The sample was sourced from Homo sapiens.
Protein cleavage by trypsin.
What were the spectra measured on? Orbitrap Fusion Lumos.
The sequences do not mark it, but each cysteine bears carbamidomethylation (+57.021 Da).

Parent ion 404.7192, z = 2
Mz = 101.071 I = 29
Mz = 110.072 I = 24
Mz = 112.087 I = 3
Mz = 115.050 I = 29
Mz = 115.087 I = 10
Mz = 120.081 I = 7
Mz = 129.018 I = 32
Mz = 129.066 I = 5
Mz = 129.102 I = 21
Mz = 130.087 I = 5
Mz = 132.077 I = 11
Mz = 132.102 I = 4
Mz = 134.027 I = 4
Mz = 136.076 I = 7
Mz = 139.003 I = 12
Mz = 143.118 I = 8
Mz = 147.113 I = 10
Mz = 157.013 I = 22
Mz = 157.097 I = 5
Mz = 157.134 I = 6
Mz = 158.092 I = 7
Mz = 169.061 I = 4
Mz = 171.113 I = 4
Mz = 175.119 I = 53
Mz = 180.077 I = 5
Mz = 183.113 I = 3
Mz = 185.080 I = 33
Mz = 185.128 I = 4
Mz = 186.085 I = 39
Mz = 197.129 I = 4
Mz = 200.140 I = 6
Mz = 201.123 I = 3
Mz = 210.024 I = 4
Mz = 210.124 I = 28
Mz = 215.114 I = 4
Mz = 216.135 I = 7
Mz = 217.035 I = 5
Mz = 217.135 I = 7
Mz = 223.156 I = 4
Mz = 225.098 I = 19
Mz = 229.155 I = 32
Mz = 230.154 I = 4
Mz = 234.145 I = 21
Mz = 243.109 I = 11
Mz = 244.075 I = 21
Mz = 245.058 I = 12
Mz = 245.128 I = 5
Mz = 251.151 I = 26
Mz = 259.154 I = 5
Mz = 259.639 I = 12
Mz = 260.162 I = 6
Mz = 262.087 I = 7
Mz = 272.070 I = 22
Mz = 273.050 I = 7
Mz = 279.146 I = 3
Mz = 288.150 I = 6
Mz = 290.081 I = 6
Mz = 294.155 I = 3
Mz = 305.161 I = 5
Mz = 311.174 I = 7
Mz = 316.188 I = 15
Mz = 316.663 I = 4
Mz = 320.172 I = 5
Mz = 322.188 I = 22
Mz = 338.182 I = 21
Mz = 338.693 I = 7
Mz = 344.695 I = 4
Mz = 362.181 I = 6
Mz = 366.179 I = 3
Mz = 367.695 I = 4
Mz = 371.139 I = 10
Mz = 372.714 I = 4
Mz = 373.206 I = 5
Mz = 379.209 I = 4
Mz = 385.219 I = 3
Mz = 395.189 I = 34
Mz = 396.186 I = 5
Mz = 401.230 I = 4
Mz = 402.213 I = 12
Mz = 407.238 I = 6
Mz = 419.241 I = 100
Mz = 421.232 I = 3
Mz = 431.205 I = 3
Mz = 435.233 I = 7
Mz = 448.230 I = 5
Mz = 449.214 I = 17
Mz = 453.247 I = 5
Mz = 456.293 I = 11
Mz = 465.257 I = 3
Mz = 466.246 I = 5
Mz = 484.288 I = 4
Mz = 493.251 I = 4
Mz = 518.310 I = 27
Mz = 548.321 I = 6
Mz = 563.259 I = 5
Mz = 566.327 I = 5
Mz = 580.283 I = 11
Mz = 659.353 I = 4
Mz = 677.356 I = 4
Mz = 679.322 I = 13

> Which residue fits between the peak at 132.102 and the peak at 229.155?
With a residue mass of 97.053, proline (P) matches the gap of 97.053.

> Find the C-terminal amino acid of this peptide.
Leucine or isoleucine (L/I)

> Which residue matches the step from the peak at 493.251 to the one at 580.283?
A difference of 87.032 is observed; it matches serine (S), residue mass 87.032.

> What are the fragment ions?
y1 132.102
y2 229.155
y3 316.188
y4 453.247
y5 566.327
b2 115.050
b3 243.109
b5 493.251
b6 580.283
y4-H2O 435.233
y5-H2O 548.321
y6-NH3 677.356
y6-H2O 2+ 338.693
y7-NH3 2+ 367.695
b3-H2O 225.098
b4-H2O 338.182
b6-NH3 563.259
a3 215.114
a5 465.257
Imm-Q 101.071
Imm-H 110.072

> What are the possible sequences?
GGQLHSPL
ID confidence: 99%
Close rivals: n/a